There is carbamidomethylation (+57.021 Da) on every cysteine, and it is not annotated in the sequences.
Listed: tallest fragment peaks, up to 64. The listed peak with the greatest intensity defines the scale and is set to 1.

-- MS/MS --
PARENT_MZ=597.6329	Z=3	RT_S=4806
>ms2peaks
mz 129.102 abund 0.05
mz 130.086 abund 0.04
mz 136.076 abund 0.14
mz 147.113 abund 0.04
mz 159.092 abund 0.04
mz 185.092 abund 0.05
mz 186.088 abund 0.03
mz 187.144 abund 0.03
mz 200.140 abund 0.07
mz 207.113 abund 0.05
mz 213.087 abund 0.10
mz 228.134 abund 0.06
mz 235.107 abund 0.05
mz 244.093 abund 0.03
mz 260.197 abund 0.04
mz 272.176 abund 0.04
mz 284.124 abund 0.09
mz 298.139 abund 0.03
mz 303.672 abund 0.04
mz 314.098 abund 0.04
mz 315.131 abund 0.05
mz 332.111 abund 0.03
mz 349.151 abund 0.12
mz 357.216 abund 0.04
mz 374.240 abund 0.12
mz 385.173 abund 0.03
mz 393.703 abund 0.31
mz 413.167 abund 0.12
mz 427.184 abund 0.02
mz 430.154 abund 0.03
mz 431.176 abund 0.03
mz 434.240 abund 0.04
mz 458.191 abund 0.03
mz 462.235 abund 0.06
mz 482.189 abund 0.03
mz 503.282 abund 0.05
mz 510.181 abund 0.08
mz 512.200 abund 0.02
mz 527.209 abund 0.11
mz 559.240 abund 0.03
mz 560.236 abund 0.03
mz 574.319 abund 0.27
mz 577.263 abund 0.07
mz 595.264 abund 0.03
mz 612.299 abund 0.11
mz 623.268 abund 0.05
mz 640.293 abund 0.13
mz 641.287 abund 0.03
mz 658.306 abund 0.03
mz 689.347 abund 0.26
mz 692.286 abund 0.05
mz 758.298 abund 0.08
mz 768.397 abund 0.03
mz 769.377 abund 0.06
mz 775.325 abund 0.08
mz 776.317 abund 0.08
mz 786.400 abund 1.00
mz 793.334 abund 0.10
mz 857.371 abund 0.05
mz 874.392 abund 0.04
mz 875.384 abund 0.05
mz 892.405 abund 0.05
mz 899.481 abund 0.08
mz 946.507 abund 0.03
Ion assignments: 147.113 -> y1 +K, 260.197 -> y2 +L, 374.240 -> y3 +N, 503.282 -> y4 +E, 574.319 -> y5 +A, 689.347 -> y6 +D, 786.400 -> y7 +P, 393.703 -> y7++, 899.481 -> y8 +I, 235.107 -> b2 +YA, 349.151 -> b3 +N, 462.235 -> b4 +L, 577.263 -> b5 +D, 692.286 -> b6 +D, 793.334 -> b7 +T, 892.405 -> b8 +V, 129.102 -> y1-H2O, 130.086 -> y1-NH3, 357.216 -> y3-NH3, 769.377 -> y7-NH3, 560.236 -> b5-NH3, 775.325 -> b7-H2O, 776.317 -> b7-NH3, 874.392 -> b8-H2O, 875.384 -> b8-NH3, 207.113 -> a2, 434.240 -> a4, 185.092 -> internal PD-CO, 186.088 -> internal AN, 200.140 -> internal NL-CO, 213.087 -> internal PD, 228.134 -> internal NL, 244.093 -> internal EN, 284.124 -> internal PDA, 314.098 -> internal DDT-H2O, 315.131 -> internal AEN, 332.111 -> internal DDT, 413.167 -> internal PDAE, 430.154 -> internal DAEN, 431.176 -> internal DDTV, 458.191 -> internal NLDD, 527.209 -> internal PDAEN, 640.293 -> internal PDAENL, 136.076 -> Y immonium
Possible sequences:
1. YANLDDTVIPDAENLK (99%)
Mass error: +1.9 ppm
Cleavages seen: 14 of 15
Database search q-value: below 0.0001
Organism: Streptococcus mutans
Observed mass: 1789.877 Da

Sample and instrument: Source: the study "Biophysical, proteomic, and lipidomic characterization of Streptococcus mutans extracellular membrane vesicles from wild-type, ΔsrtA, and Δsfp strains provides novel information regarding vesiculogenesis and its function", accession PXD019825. The origin of the sample is Streptococcus mutans serotype C. Sample conditions: material: cytoplasmic membrane; medium: Terleckyj defined medium; genotype: wild type. The enzyme used for digestion was trypsin. The data come from Q Exactive HF.